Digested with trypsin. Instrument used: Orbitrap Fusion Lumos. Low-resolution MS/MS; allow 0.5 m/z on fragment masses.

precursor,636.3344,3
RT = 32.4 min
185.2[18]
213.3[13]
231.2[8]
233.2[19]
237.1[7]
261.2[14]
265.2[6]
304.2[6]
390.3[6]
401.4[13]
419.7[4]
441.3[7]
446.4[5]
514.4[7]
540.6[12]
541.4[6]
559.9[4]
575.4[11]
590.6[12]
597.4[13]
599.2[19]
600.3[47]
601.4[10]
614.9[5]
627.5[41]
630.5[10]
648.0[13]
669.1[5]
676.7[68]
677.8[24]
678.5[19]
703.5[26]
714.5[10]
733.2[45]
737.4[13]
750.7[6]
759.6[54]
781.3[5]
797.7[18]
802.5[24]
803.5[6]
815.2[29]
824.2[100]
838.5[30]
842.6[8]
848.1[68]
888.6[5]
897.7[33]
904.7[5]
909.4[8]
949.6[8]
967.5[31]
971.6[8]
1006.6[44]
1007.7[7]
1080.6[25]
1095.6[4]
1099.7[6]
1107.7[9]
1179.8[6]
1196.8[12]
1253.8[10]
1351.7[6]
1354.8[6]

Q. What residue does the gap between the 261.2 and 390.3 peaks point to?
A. Difference 129.1, in line with glutamate (E) (residue mass 129.0).

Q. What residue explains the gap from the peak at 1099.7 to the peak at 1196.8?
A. The two peaks differ by 97.1; this matches proline (P), residue mass 97.1.

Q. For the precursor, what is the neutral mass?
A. 1905.981 Da, calculated as (m/z − 1.00728) × 3.

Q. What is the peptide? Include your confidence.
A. IFEYTGPGAEKLSIPER
Conf.: almost certain, 99%

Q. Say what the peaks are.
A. a2 at 233.2, b2 at 261.2, y2 at 304.2, b3 at 390.3, y3 at 401.4, y4 at 514.4, b11^2+ at 597.4, y11^2+ at 599.2, y12^2+ at 627.5, parent-18^3+ at 630.5, y6 at 714.5, y14^2+ at 759.6, b15^2+ at 802.5, y15^2+ at 824.2, y7 at 842.6, y16-18^2+ at 888.6, y16^2+ at 897.7, y8 at 971.6, y10 at 1099.7, y11 at 1196.8, y12 at 1253.8, y13 at 1354.8

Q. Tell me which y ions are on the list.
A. y2, y3, y4, y6, y7, y8, y10, y11, y12, y13, y14, y15 and y16.

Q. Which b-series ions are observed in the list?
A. b2, b3, b11 and b15.

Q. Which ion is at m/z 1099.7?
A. m/z 1099.7 is assigned as y10, that is, the last 10 residues (GAEKLSIPER), charge 1+.